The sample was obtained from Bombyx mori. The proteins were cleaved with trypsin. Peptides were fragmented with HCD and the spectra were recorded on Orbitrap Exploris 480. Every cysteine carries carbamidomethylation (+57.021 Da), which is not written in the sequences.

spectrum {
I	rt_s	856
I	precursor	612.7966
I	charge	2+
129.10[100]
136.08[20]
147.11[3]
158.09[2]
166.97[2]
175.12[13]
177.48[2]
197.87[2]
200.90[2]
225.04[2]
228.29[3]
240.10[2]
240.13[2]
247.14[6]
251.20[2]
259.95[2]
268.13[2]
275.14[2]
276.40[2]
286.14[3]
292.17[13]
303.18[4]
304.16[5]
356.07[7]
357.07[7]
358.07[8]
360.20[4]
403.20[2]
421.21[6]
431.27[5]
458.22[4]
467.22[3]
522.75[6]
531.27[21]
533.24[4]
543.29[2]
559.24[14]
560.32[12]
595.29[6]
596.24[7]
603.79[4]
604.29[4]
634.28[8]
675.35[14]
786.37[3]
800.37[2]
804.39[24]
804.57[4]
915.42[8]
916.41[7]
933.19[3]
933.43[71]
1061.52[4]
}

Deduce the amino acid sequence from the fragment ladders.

With a charge of 2+, the precursor at m/z 612.7966 amounts to 1223.579 Da as a neutral molecule.

Starting from water plus a proton (19.018), the y series reads from the C-terminus:
y1 175.12: +156.10 = R
y2 303.18: +128.06 = Q
y3 431.27: +128.09 = K
y4 560.32: +129.05 = E
y5 675.35: +115.03 = D
y6 804.39: +129.04 = E
y7 933.43: +129.04 = E
y8 1061.52: +128.09 = K
Remainder from the last y ion to MH+: 163.07 = Y

b ladder, starting at 1.007 for a proton, read from the N-terminus:
b2 292.17: +291.16 = a gap that may be K + Y (this step gives no order)
b3 421.21: +129.04 = E

The spectrum is assigned to YKEEDEKQR, calculated mass 1223.578 Da.

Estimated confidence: firm
Peak labels:
Imm-Y 136.08
y1-NH3 158.09
y1 175.12
b2-NH3 275.14
b2 292.17
y2 303.18
b3-H2O 403.20
b3 421.21
y3 431.27
y7-H2O²⁺ 458.22
y7²⁺ 467.22
y8-NH3²⁺ 522.75
y8²⁺ 531.27
y4-NH3 543.29
y4 560.32
p-H2O²⁺ 603.79
p-NH3²⁺ 604.29
y5 675.35
y6 804.39
y7-H2O 915.42
y7-NH3 916.41
y7 933.43
y8 1061.52